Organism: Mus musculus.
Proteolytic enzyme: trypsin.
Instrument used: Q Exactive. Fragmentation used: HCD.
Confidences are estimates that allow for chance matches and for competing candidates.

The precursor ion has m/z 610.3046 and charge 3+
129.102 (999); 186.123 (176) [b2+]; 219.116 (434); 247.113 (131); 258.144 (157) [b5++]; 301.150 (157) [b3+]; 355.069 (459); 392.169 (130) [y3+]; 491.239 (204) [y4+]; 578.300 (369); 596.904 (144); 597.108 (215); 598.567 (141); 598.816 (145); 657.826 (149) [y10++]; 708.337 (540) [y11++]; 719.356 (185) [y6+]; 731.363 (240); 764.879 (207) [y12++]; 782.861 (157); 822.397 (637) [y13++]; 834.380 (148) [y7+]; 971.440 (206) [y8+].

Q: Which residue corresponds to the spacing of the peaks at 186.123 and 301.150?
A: A gap of 115.027 fits aspartate (D), residue mass 115.027.

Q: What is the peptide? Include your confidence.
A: GKDITTK[+114.0429]HDEVVC[+57.0215]GR
Estimated probability: 99%
Competing matches: n/a